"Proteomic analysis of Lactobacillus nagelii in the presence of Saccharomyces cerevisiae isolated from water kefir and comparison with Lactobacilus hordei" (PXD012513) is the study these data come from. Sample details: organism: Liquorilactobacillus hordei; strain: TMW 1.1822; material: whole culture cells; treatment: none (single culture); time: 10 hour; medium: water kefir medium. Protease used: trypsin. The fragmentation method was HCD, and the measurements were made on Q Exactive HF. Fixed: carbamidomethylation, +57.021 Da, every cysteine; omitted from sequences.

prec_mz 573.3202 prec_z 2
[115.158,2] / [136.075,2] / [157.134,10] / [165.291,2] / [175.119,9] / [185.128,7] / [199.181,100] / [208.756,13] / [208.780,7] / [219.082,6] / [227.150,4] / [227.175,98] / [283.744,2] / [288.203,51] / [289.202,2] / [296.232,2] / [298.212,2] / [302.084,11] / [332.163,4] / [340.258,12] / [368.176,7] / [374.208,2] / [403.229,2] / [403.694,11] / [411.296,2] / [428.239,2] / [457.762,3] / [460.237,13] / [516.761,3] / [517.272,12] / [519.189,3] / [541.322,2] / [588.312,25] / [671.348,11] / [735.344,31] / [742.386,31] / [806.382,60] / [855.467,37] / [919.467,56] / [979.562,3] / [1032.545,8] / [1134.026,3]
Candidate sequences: {"ILLAM(ox)ANDLR": 0.99}
PTMs: oxidation on M5; Formula: C49H88N14O15S; Calculated monoisotopic mass: 1144.6274 Da; Share of listed intensity explained: 90%; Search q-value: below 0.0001; Protein: Gamma-glutamyl phosphate reductase (proA, A0A3S6QM17); Location: 30-39; Species: Liquorilactobacillus hordei
Peaks accounted for:
ion	m/z
y1	175.119
y2	288.203
y3	403.229
y4	517.272
y5	588.312
y6	735.344
y6++	368.176
y7	806.382
y7++	403.694
y8	919.467
y8++	460.237
y9	1032.545
b2	227.175
b3	340.258
b4	411.296
y6-CH4SO	671.348
y7-CH4SO	742.386
y8-CH4SO	855.467
y8-CH4SO++	428.239
a2	199.181
precursor-CH4SO++	541.322
int(LA-CO)	157.134
int(LA)	185.128
int(LLA)	298.212
int(LAM(ox))	332.163